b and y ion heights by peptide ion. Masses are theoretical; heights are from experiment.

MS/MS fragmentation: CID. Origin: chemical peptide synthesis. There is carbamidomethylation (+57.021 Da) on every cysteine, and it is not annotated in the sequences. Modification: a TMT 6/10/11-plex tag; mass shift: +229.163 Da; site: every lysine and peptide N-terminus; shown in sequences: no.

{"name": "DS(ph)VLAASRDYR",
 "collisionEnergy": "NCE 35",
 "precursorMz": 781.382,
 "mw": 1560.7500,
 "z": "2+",
 "ions": [[338.1823,260,"y2"],[345.1971,290,"b1"],[453.2092,30,"y3"],[512.1955,10,"b2"],[609.3104,130,"y4"],[611.2639,10,"b3"],[694.3265,30,"b10++"],[696.3423,60,"y5"],[724.3480,999,"b4"],[767.3795,40,"y6"],[795.3851,20,"b5"],[838.4166,40,"y7"],[866.4222,20,"b6"],[951.5007,30,"y8"],[1050.5691,50,"y9"],[1109.5553,20,"b8"],[1217.5674,270,"y10"],[1224.5823,160,"b9"],[1387.6456,50,"b10"]]}

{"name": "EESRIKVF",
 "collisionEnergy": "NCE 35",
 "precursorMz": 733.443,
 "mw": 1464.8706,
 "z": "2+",
 "ions": [[359.2128,130,"b1"],[446.3025,160,"y5++"],[488.2554,310,"b2"],[489.8185,559,"y6++"],[554.3398,599,"y7++"],[575.2874,50,"b3"],[601.3689,999,"b6++"],[622.4125,140,"y3"],[650.9031,999,"b7++"],[735.4966,20,"y4"],[844.4726,60,"b5"],[891.5977,30,"y5"],[978.6298,470,"y6"],[1107.6724,120,"y7"],[1201.7305,20,"b6"]]}

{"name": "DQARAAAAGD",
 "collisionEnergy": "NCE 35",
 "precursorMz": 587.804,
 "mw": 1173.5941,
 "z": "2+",
 "ions": [[191.0663,80,"y2"],[262.1034,60,"y3"],[333.1405,40,"y4"],[345.1971,829,"b1"],[351.6801,20,"y8++"],[386.2192,140,"b5++"],[415.7094,10,"y9++"],[421.7377,310,"b6++"],[457.2563,599,"b7++"],[473.2557,200,"b2"],[475.2147,40,"y6"],[492.7748,829,"b8++"],[521.2856,999,"b9++"],[544.2928,180,"b3"],[631.3158,80,"y7"],[700.3940,70,"b4"],[702.3529,190,"y8"],[771.4311,20,"b5"],[830.4115,599,"y9"],[842.4682,70,"b6"],[913.5053,70,"b7"],[984.5424,50,"b8"]]}

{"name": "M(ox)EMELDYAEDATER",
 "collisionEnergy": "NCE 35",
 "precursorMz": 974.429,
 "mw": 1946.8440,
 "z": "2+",
 "ions": [[377.2056,40,"b1"],[405.2092,30,"y3"],[476.2463,569,"y4"],[506.2482,50,"b2"],[591.2733,170,"y5"],[591.7673,10,"y10++"],[637.2887,50,"b3"],[720.3159,50,"y6"],[766.3313,100,"b4"],[786.3301,10,"y13++"],[791.3530,70,"y7"],[879.4153,60,"b5"],[954.4163,999,"y8"],[994.4423,430,"b6"],[1069.4432,120,"y9"],[1157.5056,50,"b7"],[1182.5273,180,"y10"],[1228.5427,50,"b8"],[1311.5699,80,"y11"],[1357.5853,110,"b9"],[1442.6104,170,"y12"],[1472.6123,390,"b10"],[1543.6494,20,"b11"],[1571.6530,100,"y13"],[1644.6970,20,"b12"],[1773.7396,80,"b13"]]}

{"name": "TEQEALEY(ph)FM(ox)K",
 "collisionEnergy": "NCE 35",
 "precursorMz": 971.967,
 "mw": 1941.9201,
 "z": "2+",
 "ions": [[331.2179,110,"b1"],[376.2757,539,"y1"],[460.2605,440,"b2"],[523.3112,70,"y2"],[578.2715,20,"y6++"],[588.3190,360,"b3"],[613.7901,30,"y7++"],[670.3796,120,"y3"],[717.3616,619,"b4"],[742.3407,130,"y9++"],[788.3987,549,"b5"],[806.8620,50,"y10++"],[901.4828,869,"b6"],[913.4092,999,"y4"],[1030.5254,549,"b7"],[1042.4518,130,"y5"],[1155.5359,360,"y6"],[1226.5730,340,"y7"],[1273.5551,280,"b8"],[1355.6156,100,"y8"],[1420.6235,140,"b9"],[1483.6742,20,"y9"],[1567.6589,240,"b10"],[1612.7168,40,"y10"]]}

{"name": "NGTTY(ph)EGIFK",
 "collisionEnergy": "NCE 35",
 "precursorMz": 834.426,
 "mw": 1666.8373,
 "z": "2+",
 "ions": [[344.2131,320,"b1"],[376.2757,779,"y1"],[401.2346,160,"b2"],[502.2823,150,"b3"],[523.3442,999,"y2"],[533.2646,20,"y6++"],[603.3300,90,"b4"],[636.4282,160,"y3"],[693.4497,879,"y4"],[822.4922,120,"y5"],[846.3596,30,"b5"],[975.4022,360,"b6"],[1032.4237,130,"b7"],[1065.5220,230,"y6"],[1145.5077,440,"b8"],[1166.5696,260,"y7"],[1267.6173,150,"y8"],[1292.5762,360,"b9"],[1324.6388,220,"y9"]]}

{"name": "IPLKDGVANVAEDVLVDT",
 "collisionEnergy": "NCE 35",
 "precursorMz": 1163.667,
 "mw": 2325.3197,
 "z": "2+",
 "ions": [[343.2543,40,"b1"],[553.3911,10,"b3"],[683.9266,70,"b9++"],[733.4608,120,"b10++"],[768.9793,120,"b11++"],[833.5006,160,"b12++"],[891.0141,869,"b13++"],[910.6490,40,"b4"],[940.5483,759,"b14++"],[992.5436,10,"y17++"],[997.0903,999,"b15++"],[1025.6759,400,"b5"],[1046.6245,559,"b16++"],[1082.6974,10,"b6"],[1104.1381,779,"b17++"],[1181.7659,40,"b7"],[1252.8030,40,"b8"],[1301.6583,40,"y13"],[1366.8458,20,"b9"],[1465.9143,50,"b10"],[1536.9514,30,"b11"],[1665.9940,10,"b12"],[1781.0209,20,"b13"],[1984.0800,70,"y17"]]}

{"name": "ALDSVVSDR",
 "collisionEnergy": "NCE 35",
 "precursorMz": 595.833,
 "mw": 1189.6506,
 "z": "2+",
 "ions": [[175.1190,110,"y1"],[290.1459,20,"y2"],[301.2073,100,"b1"],[377.1779,20,"y3"],[414.2914,100,"b2"],[476.2463,30,"y4"],[529.3184,999,"b3"],[575.3148,60,"y5"],[616.3503,80,"b4"],[662.3468,919,"y6"],[715.4188,230,"b5"],[777.3737,100,"y7"],[814.4872,270,"b6"],[890.4578,120,"y8"],[901.5192,60,"b7"],[1016.5461,569,"b8"]]}

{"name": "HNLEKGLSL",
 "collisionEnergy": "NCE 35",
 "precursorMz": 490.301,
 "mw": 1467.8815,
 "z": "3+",
 "ions": [[219.1339,291,"y2"],[241.1397,187,"b2++"],[297.6817,291,"b3++"],[362.2030,375,"b4++"],[367.2291,167,"b1"],[373.7523,125,"y5++"],[389.2395,42,"y4"],[438.2736,62,"y6++"],[540.8319,645,"b5++"],[551.8371,62,"y8++"],[569.3427,312,"b6++"],[594.3561,83,"b3"],[625.8847,999,"b7++"],[669.4007,229,"b8++"],[723.3987,21,"b4"],[746.4974,208,"y5"],[875.5400,125,"y6"]]}